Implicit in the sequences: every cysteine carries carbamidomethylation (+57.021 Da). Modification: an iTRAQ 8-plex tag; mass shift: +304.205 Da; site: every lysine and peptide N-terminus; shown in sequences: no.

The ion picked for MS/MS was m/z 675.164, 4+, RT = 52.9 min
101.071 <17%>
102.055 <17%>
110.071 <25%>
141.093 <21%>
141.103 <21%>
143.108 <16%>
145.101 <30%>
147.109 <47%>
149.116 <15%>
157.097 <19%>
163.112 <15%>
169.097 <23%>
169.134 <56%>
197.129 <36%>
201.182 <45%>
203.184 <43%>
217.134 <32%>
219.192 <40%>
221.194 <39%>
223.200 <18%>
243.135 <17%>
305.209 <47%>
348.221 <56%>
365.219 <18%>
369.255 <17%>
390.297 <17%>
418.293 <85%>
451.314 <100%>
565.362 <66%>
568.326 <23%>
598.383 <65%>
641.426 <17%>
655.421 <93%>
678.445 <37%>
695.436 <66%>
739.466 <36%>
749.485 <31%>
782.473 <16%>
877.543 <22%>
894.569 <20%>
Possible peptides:
1. IFLAQKPAPVLESPFK (confidence 99%)
Molecular formula: C108[13C]21H209N28[15N]3O30
Intensity explained: 66%
From protein: AP-3 complex subunit beta (AP3B1, A0A452F703)
Protein's organism: Capra hircus
Neutral mass: 2696.627 Da
Annotated peaks:
101.07 imm(Q)
102.06 imm(E)
141.10 int. PA-CO
169.10 int. PA
169.13 int. PV-CO
197.13 int. PV
243.14 int. LE
305.21 intact tag
348.22 y3 2+
365.22 int. PAPV
390.30 a1
418.29 b1
451.31 y1
565.36 b2
598.38 y2
655.42 b6 2+
678.45 b3
695.44 y3
739.47 b8 2+
749.49 b4
782.47 y4
877.54 b5

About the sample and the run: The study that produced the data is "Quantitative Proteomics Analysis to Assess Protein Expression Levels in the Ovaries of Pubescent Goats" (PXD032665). Sample source (organism): Capra hircus. Experimental condition: strain: Anhui white goat; material: ovary; itraq mix: prepubertal and pubertal ovaries. Proteolysis: trypsin. Note that the instrument was Q Exactive HF.